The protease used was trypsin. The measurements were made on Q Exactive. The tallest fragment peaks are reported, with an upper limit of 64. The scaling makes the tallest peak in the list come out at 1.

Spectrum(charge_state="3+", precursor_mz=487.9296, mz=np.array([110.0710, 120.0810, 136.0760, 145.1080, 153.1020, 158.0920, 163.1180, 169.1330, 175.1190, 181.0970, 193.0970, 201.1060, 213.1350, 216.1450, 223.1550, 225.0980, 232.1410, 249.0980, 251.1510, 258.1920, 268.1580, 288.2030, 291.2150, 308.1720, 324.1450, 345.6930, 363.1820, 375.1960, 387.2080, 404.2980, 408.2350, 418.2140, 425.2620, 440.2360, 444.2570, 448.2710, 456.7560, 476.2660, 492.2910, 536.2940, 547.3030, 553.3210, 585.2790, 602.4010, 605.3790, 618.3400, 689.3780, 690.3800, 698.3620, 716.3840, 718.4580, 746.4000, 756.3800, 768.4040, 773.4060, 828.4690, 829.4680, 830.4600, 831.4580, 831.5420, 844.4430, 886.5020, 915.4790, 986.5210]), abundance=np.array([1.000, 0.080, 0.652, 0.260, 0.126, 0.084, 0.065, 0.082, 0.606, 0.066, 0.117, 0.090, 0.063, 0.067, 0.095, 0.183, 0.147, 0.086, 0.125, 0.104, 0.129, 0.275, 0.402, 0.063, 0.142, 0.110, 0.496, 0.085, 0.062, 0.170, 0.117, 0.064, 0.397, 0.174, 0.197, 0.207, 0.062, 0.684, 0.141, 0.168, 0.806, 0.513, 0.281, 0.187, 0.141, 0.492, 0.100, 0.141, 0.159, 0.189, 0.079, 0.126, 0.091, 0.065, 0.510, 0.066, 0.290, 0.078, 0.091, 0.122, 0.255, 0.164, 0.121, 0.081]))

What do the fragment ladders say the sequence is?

Precursor neutral mass is 1460.767 Da (m/z 487.9296, charge state 3+).

y ions in order from the C-terminus, measured from water plus a proton (19.018):
y1 175.1190: +156.1012 = R
y2 288.2030: +113.0840 = L/I
y3 425.2620: +137.0590 = H
y4 553.3210: +128.0590 = Q
y5 716.3840: +163.0630 = Y
y6 773.4060: +57.0220 = G
y7 844.4430: +71.0370 = A
y8 915.4790: +71.0360 = A
y9 986.5210: +71.0420 = A
MH+ - last y ion: 475.25 = an open gap

b series | from N-terminus | start H+ (1.007):
b1 232.1410: +231.1337 = S with the terminal +144.10
b2 363.1820: +131.0410 = M
b3 476.2660: +113.0840 = L/I
b4 547.3030: +71.0370 = A
b5 618.3400: +71.0370 = A
b6 689.3780: +71.0380 = A
b7 746.4000: +57.0220 = G

The matched peptide is (itraq4)-SMIAAAGYQHIR, calculated mass 1460.768 Da. The ladders do not distinguish L from I.

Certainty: confident
Identified fragments:
175.1190 → y(1)
288.2030 → y(2)
425.2620 → y(3)
213.1350 → y(3) 2+
553.3210 → y(4)
716.3840 → y(5)
773.4060 → y(6)
387.2080 → y(6) 2+
844.4430 → y(7)
915.4790 → y(8)
986.5210 → y(9)
232.1410 → b(1)
363.1820 → b(2)
476.2660 → b(3)
547.3030 → b(4)
618.3400 → b(5)
689.3780 → b(6)
746.4000 → b(7)
158.0920 → y(1)-NH3
408.2350 → y(3)-NH3
536.2940 → y(4)-NH3
756.3800 → y(6)-NH3
448.2710 → a(3)
223.1550 → internal HI-CO
251.1510 → internal HI
110.0710 → immonium H
136.0760 → immonium Y
145.1080 → whole tag